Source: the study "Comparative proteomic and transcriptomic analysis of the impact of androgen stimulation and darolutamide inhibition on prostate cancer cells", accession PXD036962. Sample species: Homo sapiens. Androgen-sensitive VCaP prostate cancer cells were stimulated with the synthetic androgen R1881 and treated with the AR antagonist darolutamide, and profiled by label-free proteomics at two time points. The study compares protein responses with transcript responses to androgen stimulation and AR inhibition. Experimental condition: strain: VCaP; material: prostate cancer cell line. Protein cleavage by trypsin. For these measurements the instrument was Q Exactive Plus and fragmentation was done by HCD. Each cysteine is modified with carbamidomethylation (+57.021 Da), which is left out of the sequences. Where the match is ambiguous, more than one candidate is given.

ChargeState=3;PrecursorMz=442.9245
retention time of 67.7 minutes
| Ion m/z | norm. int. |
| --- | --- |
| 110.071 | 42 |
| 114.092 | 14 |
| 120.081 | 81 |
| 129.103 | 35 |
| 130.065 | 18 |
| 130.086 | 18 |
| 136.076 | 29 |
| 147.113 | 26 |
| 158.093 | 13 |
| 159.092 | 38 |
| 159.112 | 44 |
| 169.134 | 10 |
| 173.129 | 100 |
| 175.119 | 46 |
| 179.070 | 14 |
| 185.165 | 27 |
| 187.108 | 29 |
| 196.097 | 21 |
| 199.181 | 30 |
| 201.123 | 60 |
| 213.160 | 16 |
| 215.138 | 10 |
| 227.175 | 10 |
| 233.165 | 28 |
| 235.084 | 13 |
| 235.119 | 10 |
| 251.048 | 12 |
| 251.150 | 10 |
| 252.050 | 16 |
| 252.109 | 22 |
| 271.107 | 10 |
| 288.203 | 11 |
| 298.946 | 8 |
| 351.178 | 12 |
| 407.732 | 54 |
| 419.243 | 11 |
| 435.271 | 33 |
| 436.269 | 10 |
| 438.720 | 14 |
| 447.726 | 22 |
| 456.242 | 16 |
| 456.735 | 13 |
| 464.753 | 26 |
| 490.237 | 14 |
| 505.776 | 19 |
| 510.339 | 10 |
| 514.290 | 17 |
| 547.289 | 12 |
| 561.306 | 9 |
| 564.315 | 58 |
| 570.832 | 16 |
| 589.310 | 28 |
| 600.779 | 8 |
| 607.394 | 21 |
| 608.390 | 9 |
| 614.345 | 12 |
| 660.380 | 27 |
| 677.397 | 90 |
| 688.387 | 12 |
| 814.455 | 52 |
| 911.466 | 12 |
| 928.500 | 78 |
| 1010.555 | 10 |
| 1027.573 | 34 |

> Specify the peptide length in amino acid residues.
Residue count: 11.

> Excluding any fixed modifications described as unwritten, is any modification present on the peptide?
No modifications to list.

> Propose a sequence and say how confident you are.
1) VSIVNHLEFLR	very strong

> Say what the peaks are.
immonium H 110.071; immonium F 120.081; y1-NH3 158.093; a2 159.112; int(SI-CO) 173.129; y1 175.119; int(IV-CO) 185.165; b2 187.108; int(SI) 201.123; int(IV) 213.160; int(HL) 251.150; int(NH) 252.109; y2 288.203; int(VNH) 351.178; y6^2 407.732; y3 435.271; y7-NH3^2 456.242; y7^2 464.753; y8-NH3^2 505.776; y8^2 514.290; y4-NH3 547.289; y4 564.315; y9^2 570.832; y10^2 614.345; y5 677.397; y6 814.455; y7-NH3 911.466; y7 928.500; y8 1027.573

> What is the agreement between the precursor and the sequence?
The calculated value is m/z 442.9225, and the resulting error is +4.6 ppm.

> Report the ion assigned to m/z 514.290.
At m/z 514.290: y8^2, corresponding to the last 8 residues (VNHLEFLR), charge 2+.

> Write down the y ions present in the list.
y1, y2, y3, y4, y5, y6, y7, y8, y9 and y10.